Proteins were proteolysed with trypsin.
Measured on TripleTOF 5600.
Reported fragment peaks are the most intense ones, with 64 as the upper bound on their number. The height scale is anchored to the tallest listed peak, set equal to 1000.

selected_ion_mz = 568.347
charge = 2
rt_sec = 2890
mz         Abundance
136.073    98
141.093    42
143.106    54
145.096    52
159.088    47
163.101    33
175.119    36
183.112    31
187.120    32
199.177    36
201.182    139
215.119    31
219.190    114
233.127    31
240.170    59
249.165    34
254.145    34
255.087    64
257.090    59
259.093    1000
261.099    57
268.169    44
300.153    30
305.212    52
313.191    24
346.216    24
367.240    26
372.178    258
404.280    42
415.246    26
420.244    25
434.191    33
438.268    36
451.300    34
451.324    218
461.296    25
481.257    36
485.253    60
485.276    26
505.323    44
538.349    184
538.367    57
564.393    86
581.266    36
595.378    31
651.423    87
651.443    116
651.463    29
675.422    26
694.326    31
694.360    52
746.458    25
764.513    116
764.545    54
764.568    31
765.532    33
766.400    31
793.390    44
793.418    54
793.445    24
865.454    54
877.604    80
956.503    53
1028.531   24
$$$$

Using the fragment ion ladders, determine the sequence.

Converting the precursor at m/z 568.347 (2+) to neutral mass gives 1134.679 Da.

In the y series, reading runs from the C-terminus and begins at water plus a proton (19.018):
y1 451.324: +432.306 = K(+304.21)
y2 564.393: +113.069 = L/I
y3 651.443: +87.050 = S
y4 764.513: +113.070 = L/I
y5 877.604: +113.091 = L/I
Gap from the last y ion to MH+: 258.08 = tentatively E + E

b series from the N-terminal end, starting value H+ (1.007):
b2 259.093: +258.086 = tentatively E + E
b3 372.178: +113.085 = L/I
b4 485.253: +113.075 = L/I
From the end of the b ladder to the whole peptide (MH+, less water): 632.42 = residues left unassigned

Partial sequence: (258.086 Da)LLSLK[iTRAQ8plex]. Each L may be isoleucine.

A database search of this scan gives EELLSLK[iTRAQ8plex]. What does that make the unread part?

EE accounts for the 258.086 gap (calc. 258.085).
Calculated mass 1134.680 Da; observed 1134.679 Da.

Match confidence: 90%
Annotation: 259.093 (b2), 305.212 (cleaved tag), 372.178 (b3), 451.324 (y1), 485.253 (b4), 564.393 (y2), 651.443 (y3), 764.513 (y4), 877.604 (y5)